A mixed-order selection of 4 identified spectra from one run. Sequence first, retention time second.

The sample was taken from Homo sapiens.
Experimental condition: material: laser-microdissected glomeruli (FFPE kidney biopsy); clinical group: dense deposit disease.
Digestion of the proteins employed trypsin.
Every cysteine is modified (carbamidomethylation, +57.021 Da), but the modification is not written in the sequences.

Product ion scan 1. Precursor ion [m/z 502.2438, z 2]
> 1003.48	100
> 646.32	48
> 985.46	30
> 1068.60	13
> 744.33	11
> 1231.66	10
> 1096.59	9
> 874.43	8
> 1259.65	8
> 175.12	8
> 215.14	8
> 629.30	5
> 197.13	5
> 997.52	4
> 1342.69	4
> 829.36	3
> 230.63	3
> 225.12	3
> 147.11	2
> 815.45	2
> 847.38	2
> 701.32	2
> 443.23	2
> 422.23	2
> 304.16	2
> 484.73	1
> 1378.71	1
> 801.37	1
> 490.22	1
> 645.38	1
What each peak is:
- y1, 175.12
- a2, 215.14
- b2-H2O, 225.12
- y2, 304.16
- y3-NH3, 443.23
- y5-NH3, 629.30
- y5, 646.32
- y6-NH3, 744.33
- a7, 801.37
- b7, 829.36
- y7, 874.43
- precursor, 1003.48
Suggested sequence: ELDGERER
How sure: 0.99
Recorded at 14.6 min

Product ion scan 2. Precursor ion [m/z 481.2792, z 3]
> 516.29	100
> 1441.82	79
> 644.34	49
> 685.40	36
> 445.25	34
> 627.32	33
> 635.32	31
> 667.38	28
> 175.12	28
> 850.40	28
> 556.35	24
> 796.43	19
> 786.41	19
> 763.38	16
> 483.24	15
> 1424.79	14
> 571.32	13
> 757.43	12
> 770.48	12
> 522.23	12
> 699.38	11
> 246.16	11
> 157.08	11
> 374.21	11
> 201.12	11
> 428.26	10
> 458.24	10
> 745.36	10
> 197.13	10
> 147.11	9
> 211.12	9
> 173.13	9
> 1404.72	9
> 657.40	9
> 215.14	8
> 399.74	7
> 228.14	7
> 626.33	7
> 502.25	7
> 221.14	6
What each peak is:
- y1, 175.12
- b2-NH3, 211.12
- b2, 228.14
- y2, 246.16
- y3, 374.21
- b7++, 399.74
- b4, 428.26
- y4, 445.25
- y5, 516.29
- b5, 556.35
- y6-NH3, 627.32
- y6, 644.34
- a6, 657.40
- b6-H2O, 667.38
- b6, 685.40
- y7, 757.43
- precursor, 1441.82
Suggested sequence: ARLSKELQAAQAR
How sure: 0.99
Further peaks fit a co-eluting peptide: ISQLEM[Oxidation]AR, charge 2, m/z 482.25; its peaks: b2 201.12, y4 522.23, y5 635.32, y6 763.38, y7 850.40
Recorded at 27.0 min

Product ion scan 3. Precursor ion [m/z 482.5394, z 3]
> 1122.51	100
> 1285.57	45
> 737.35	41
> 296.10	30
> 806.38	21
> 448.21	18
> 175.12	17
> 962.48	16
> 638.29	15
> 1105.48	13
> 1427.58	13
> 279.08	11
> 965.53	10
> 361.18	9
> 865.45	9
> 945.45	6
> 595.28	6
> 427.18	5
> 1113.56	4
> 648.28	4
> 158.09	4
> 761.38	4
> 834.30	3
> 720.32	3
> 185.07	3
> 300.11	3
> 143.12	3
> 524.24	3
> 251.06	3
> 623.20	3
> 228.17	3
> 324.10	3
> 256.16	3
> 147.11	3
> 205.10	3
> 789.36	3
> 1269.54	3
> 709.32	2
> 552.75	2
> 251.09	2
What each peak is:
- y1-NH3, 158.09
- y1, 175.12
- a2, 296.10
- b2, 324.10
- y3, 361.18
- y4, 448.21
- y9-H2O++, 552.75
- y5, 595.28
- b4-NH3, 623.20
- y6, 709.32
- y7, 806.38
- b6-NH3, 834.30
- y8-NH3, 945.45
- y8, 962.48
- y9-NH3, 1105.48
- y9, 1122.51
- y10, 1285.57
Suggested sequence: CYCRPNFSGER
How sure: 0.99
Recorded at 31.8 min

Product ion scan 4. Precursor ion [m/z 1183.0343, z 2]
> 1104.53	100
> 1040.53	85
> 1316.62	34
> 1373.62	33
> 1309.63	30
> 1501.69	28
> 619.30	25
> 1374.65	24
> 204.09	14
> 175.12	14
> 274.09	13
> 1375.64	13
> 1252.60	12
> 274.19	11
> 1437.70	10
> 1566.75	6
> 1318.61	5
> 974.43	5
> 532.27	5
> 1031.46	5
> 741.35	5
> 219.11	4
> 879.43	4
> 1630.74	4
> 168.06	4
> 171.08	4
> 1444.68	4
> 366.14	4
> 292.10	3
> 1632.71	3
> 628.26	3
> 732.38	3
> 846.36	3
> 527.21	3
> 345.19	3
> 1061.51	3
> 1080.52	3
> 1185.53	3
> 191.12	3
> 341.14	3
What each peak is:
- y1, 175.12
- a2, 191.12
- b2, 219.11
- y2, 274.19
- internal-DPQ, 341.14
- y4, 532.27
- y5, 619.30
- y6, 732.38
- b9-H2O, 846.36
- y7, 879.43
- b11-H2O, 974.43
- y9-CH4SO, 1040.53
- y9, 1104.53
- y11-CH4SO, 1252.60
- y12-CH4SO, 1309.63
- y11, 1316.62
- y12, 1373.62
- y14-CH4SO, 1437.70
- y13, 1444.68
- y14, 1501.69
- y15, 1630.74
Suggested sequence: AFAGTGTEEGAGPDPQM[Oxidation]LSEEVR
How sure: 0.99
Recorded at 53.3 min